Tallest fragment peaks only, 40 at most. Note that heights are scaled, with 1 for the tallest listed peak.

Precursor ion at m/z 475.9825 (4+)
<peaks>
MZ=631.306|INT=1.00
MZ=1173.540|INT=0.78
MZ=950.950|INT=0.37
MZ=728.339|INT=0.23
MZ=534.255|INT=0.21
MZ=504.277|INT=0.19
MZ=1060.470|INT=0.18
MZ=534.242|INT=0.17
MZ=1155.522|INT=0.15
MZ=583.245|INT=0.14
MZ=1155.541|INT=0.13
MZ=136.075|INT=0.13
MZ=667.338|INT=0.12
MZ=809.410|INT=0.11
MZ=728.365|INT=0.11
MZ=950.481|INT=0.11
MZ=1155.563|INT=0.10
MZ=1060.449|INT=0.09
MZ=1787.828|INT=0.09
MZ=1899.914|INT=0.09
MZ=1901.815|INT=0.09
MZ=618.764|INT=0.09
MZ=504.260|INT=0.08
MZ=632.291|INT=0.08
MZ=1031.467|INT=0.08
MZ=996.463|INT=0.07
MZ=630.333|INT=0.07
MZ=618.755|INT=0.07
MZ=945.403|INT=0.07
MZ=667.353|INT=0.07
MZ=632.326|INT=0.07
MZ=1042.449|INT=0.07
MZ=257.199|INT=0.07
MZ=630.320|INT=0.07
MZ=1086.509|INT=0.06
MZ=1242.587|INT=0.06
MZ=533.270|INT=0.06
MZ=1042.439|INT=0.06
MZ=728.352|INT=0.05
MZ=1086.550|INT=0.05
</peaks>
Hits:
1. IPKNM[Oxidation]HWYSPPERTE [90%]
Mass error: +3.7 ppm
Residues the ladder does not order: P2-Y8, E12-E15
Labelled peaks:
534.26 y4+
631.31 y5+
728.35 y6+
1787.83 y14+
1086.51 b8+
1173.54 b9+
1155.54 b9-H2O+
950.95 p++
136.08 imm(Y)

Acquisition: The sample originates from Homo sapiens. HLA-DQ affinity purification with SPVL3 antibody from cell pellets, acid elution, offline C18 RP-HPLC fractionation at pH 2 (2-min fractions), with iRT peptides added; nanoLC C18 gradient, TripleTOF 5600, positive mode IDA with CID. Sample details: run type: fraction series; strain: IHW09084; material: HLA-homozygous B lymphoblastoid cells; medium: RPMI with 15% fetal bovine serum and sodium pyruvate; extract: HLA-DQ-bound peptides (SPVL3 antibody affinity eluate); fraction: RP-HPLC fraction 19. Prep note: protease digestion skipped. Run on TripleTOF 5600.